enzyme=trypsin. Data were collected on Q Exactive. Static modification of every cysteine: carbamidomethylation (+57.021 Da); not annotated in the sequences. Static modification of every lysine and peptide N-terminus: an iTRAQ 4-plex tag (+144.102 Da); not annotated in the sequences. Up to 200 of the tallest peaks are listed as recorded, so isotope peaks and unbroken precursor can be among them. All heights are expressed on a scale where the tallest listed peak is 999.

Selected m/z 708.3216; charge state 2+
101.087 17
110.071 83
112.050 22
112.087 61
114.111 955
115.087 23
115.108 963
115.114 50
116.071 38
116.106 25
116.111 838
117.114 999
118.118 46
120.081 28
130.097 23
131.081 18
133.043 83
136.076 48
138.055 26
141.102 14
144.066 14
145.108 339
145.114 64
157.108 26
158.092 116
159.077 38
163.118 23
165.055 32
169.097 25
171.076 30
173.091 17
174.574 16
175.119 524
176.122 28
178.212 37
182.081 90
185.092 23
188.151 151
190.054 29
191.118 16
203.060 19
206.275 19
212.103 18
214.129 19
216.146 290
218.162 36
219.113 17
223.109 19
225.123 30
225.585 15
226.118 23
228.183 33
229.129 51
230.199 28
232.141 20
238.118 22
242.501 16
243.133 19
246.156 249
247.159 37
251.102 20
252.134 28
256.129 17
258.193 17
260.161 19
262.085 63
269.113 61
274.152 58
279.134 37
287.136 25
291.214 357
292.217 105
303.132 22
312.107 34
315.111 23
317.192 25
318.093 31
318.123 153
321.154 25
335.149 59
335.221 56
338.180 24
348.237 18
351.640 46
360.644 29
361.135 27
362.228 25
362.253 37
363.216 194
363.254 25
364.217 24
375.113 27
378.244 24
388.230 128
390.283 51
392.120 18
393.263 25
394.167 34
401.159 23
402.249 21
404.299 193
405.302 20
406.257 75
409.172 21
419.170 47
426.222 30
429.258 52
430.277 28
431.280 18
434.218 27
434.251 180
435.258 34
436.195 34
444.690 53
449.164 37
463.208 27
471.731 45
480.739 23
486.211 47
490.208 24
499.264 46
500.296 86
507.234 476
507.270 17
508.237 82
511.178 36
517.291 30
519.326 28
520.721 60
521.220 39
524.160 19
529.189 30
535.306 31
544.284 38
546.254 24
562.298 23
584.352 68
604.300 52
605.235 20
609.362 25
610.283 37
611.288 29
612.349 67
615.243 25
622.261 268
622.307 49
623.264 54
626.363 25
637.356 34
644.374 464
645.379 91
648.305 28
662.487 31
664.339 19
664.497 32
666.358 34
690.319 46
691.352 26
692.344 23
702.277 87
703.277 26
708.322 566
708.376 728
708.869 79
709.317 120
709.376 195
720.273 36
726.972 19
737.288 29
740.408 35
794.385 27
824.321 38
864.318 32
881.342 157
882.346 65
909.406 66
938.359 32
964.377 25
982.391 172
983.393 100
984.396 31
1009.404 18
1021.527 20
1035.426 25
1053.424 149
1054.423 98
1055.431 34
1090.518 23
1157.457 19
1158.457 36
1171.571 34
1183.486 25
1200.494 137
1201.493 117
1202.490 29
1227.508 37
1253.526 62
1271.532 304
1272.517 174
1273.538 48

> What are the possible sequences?
1. AFATGSDDATCR (almost certain)

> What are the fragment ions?
175.119	y1
335.149	y2
436.195	y3
507.234	y4
622.261	y5
737.288	y6
824.321	y7
881.342	y8
982.391	y9
1053.424	y10
1200.494	y11
216.146	b1
363.216	b2
434.251	b3
794.385	b7
909.406	b8
157.108	y1-H2O
158.092	y1-NH3
318.123	y2-NH3
419.170	y3-NH3
490.208	y4-NH3
605.235	y5-NH3
864.318	y8-NH3
964.377	y9-H2O
517.291	b4-H2O
188.151	a1
335.221	a2
406.257	a3
708.322	parent^2
131.081	int(TG-CO)
159.077	int(TG)
173.091	int(AT)
191.118	int(FA-CO)
219.113	int(FA)
262.085	int(TC)
318.093	int(SDD)
361.135	int(TGSD)
375.113	int(GSDD)
112.087	immonium R-NH3
120.081	immonium F
133.043	immonium C(cam)
145.108	cleaved tag
114.111	reporter ion
115.108	reporter ion
115.114	reporter ion
116.106	reporter ion
116.111	reporter ion
117.114	reporter ion
118.118	reporter ion isotope
176.122	y1 isotope
364.217	b2 isotope
435.258	b3 isotope
508.237	y4 isotope
623.264	y5 isotope
882.346	y8 isotope
983.393	y9 isotope
984.396	y9 2nd isotope
1054.423	y10 isotope
1055.431	y10 2nd isotope
1201.493	y11 isotope
1202.490	y11 2nd isotope

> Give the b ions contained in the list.
b1, b2, b3, b7 and b8.

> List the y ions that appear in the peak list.
y1, y2, y3, y4, y5, y6, y7, y8, y9, y10 and y11.

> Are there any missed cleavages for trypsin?
No site was missed.

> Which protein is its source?
Guanine nucleotide-binding protein subunit beta-4 (Gnb4, P29387), residues 240 to 251; the same sequence is also encoded elsewhere (other genes: 1).